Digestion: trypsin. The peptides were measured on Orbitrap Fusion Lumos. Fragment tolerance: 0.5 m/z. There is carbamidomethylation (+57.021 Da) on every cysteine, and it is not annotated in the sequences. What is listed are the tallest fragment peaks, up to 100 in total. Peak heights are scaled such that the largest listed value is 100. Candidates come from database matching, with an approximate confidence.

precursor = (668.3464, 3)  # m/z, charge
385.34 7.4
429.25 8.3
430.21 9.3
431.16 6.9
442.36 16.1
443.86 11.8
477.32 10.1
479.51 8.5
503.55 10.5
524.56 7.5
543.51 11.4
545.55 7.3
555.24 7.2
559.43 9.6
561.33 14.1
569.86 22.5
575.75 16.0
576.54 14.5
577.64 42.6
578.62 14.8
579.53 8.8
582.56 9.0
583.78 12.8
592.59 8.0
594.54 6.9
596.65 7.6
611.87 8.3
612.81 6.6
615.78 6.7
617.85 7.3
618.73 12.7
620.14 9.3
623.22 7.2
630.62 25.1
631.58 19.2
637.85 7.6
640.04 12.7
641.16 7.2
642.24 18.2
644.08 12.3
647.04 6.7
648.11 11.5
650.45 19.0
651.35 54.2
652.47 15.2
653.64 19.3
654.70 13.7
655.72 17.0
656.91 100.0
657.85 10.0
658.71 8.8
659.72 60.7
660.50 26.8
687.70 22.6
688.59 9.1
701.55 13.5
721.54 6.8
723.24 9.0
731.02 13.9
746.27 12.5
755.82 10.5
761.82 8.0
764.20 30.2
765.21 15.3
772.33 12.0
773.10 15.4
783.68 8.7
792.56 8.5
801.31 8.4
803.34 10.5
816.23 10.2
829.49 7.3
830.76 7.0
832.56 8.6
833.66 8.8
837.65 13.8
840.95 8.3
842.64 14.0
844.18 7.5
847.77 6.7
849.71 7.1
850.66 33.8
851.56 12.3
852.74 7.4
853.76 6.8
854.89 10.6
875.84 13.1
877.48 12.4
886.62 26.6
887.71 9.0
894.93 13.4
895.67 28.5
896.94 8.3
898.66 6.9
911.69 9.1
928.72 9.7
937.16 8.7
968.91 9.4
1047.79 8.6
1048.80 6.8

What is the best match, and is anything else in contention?
#1 TIDFPFEPVAGQASTGPLR (confidence 99%)

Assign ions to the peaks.
385.34 [y3] | 442.36 [y4] | 443.86 [y9^2] | 477.32 [b4] | 479.51 [y10^2] | 543.51 [y5] | 559.43 [b10^2] | 577.64 [y12^2] | 630.62 [y6] | 642.24 [y13^2] | 687.70 [b13^2] | 701.55 [y7] | 721.54 [b6] | 731.02 [b14^2] | 764.20 [y15^2] | 829.49 [y8] | 832.56 [b7-18] | 837.65 [y16^2] | 850.66 [b7] | 851.56 [b7 M+1] | 886.62 [y9] | 887.71 [y9 M+1]